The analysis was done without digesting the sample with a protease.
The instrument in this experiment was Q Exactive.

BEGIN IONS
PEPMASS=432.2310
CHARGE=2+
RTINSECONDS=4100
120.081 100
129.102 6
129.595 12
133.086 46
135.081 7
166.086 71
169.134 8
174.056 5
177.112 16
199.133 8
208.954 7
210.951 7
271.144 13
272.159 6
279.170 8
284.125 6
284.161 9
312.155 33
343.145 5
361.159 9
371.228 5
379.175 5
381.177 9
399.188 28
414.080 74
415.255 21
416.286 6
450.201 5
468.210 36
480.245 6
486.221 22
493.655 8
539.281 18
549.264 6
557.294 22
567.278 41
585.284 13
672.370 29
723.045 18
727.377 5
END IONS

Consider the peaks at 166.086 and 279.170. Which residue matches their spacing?
Gap: 113.084 | Match: leucine or isoleucine (L/I) | Residue mass: 113.084

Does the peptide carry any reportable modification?
No modifications to list.

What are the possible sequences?
SPVDSVLF - very strong

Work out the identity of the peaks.
imm. F = 120.081; y1 = 166.086; y2 = 279.170; b3 = 284.161; int. PVD = 312.155; b4-H2O = 381.177; b4 = 399.188; b5-H2O = 468.210; b5 = 486.221; a6 = 557.294; b6-H2O = 567.278; b6 = 585.284

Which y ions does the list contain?
y1 and y2.

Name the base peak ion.
The peak at m/z 120.081 is the ion imm. F, which here means the immonium ion of phenylalanine.

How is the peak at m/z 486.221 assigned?
Ion: b5. m/z: 486.221. Corresponds to the first 5 residues (SPVDS), charge 1+.